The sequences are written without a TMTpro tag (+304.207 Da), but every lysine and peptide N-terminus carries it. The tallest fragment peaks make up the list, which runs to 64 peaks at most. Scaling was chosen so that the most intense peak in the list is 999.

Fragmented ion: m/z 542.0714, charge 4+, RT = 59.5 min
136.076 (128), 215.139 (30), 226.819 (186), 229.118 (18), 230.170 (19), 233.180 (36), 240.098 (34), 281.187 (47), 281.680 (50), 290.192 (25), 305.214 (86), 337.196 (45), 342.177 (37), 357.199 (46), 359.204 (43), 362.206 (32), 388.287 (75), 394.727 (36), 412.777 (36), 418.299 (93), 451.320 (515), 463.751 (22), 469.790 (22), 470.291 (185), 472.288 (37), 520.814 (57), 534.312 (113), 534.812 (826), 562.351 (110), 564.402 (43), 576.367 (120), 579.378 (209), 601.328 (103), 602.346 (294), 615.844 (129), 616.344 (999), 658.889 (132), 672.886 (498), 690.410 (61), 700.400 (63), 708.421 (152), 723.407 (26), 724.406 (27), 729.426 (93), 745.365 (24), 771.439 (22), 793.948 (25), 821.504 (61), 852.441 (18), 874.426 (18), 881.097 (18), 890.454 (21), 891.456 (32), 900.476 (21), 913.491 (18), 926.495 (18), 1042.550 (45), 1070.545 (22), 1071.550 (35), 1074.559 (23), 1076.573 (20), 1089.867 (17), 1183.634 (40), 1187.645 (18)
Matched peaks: {"y1 +K": 451.320, "y2 +Q": 579.378, "y2^2+": 290.192, "y3 +E": 708.421, "y4 +L": 821.504, "b2^2+ +SK": 412.777, "b3^2+ +D": 470.291, "b4^2+ +E": 534.812, "b5^2+ +Y": 616.344, "b6^2+ +I": 672.886, "b7^2+ +L": 729.426, "b8^2+ +E": 793.948, "y2-NH3": 562.351, "y2-NH3^2+": 281.680, "y3-H2O": 690.410, "Imm-Y": 136.076, "cleaved tag": 305.214}
Possible peptides: {"SKDEYILEQK": "very strong, 99%"}
Molecular formula: C79[13C]21H164N16[15N]6O29 | Calculated mass: 2164.2561 Da | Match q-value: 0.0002 | Protein match: Uncharacterized protein (Bd0739, Q6MPV1) | Residues: 380-389 | Neutral mass: 2164.256 Da | Residues whose order the peaks leave open: S1-K2

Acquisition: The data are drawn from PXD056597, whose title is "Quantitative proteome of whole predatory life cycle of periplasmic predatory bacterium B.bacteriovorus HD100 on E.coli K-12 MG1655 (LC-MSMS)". Sample species: Bdellovibrio bacteriovorus HD100. Sample details: strain: HD100 and K-12 MG1655; material: cell pellet; genotype: wild type; medium: Ca/HEPES buffer. The proteins underwent trypsin digestion. Instrument: Orbitrap Fusion Lumos.